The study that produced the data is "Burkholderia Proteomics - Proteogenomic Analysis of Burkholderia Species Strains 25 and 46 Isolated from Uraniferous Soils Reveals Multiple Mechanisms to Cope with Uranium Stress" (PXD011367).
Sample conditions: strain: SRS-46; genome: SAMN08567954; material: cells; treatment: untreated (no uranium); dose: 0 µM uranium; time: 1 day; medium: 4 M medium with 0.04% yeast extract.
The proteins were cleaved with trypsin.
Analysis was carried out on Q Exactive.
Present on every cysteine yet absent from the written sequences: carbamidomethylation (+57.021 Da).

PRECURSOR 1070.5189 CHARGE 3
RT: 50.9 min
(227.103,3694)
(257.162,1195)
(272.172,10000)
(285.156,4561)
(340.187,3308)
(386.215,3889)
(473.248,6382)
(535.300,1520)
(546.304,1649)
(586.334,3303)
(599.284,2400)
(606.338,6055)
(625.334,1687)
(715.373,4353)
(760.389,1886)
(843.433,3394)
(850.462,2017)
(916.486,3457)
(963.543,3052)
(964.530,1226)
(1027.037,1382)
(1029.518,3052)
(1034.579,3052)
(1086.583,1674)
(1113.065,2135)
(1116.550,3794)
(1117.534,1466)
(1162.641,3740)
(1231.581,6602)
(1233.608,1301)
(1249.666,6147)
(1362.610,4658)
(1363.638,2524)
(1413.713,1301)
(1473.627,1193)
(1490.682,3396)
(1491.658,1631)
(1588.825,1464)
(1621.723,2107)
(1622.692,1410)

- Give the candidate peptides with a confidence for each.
  - IAAAAHAPFIAGASPELMQMDSWQELSNPR (confidence 99%)

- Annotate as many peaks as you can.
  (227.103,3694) PE internal
(257.162,1195) ?
(272.172,10000) y2
(285.156,4561) y5-NH3^2+
(340.187,3308) PEL internal
(386.215,3889) y3
(473.248,6382) y4
(535.300,1520) b6
(546.304,1649) b12^2+
(586.334,3303) y5
(599.284,2400) PELMQ internal
(606.338,6055) b7
(625.334,1687) b14^2+
(715.373,4353) y6
(760.389,1886) ?
(843.433,3394) y7
(850.462,2017) b9
(916.486,3457) ?
(963.543,3052) b10
(964.530,1226) ?
(1027.037,1382) ?
(1029.518,3052) y8
(1034.579,3052) b11
(1086.583,1674) ?
(1113.065,2135) ?
(1116.550,3794) y9
(1117.534,1466) ?
(1162.641,3740) b13
(1231.581,6602) y10
(1233.608,1301) ?
(1249.666,6147) b14
(1362.610,4658) y11
(1363.638,2524) ?
(1413.713,1301) ?
(1473.627,1193) y12-NH3
(1490.682,3396) y12
(1491.658,1631) ?
(1588.825,1464) b17
(1621.723,2107) y13
(1622.692,1410) ?

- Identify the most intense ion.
  Peak at m/z 272.172, assigned y2: the last 2 residues (PR), charge 1+.

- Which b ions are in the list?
  b6, b7, b9, b10, b11, b12, b13, b14 and b17.

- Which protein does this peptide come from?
  Type VI secretion system contractile sheath large subunit (CO711_28805, A0ABN5D4S3, Burkholderia cepacia), residues 187 to 216 (other genes whose proteins hold it: 11).